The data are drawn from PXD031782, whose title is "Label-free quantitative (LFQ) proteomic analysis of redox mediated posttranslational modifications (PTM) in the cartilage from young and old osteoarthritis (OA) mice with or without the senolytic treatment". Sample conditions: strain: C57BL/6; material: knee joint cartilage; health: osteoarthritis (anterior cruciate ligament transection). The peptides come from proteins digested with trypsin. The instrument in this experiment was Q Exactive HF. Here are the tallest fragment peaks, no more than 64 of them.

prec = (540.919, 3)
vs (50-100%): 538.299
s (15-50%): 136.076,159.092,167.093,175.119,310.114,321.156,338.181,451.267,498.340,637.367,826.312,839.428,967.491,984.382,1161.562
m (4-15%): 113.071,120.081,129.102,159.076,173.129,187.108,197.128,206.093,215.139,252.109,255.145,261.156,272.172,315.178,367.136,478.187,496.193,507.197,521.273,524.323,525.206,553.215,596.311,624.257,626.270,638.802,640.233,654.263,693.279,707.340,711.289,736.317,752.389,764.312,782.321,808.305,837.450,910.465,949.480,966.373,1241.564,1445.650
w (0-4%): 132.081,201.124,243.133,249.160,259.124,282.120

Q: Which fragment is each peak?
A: y1 +R 175.119; y2 +Y 338.181; y3 +L 451.267; y4 +S 538.299; y5 +V 637.367; y6 +D 752.389; y7 +S 839.428; y8 +A 910.465; y9 +G 967.491; y10 +H[Carbamidomethyl] 1161.562; y11++ +D 638.802; b2 +GT 159.076; b5 +WDH[Carbamidomethyl] 654.263; b6 +G 711.289; b7 +A 782.321; b9 +SD 984.382; y2-NH3 321.156; y4-NH3 521.273; y9-H2O 949.480; y12-NH3 1445.650; b6-H2O 693.279; b7-H2O 764.312; b9-H2O 966.373; a5 626.270; internal SL-CO 173.129; internal VS 187.108; internal SL 201.124; internal H[Carbamidomethyl]G 252.109; internal DH[Carbamidomethyl]-CO 282.120; internal DH[Carbamidomethyl] 310.114; internal DH[Carbamidomethyl]G 367.136; internal WDH[Carbamidomethyl] 496.193; internal WDH[Carbamidomethyl]G 553.215; Imm-Y 136.076; Imm-W 159.092

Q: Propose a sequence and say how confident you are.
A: GTWDH[Carbamidomethyl]GASDVSLYR
Reliability: 85%

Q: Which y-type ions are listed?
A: y1, y2, y3, y4, y5, y6, y7, y8, y9, y10 and y11.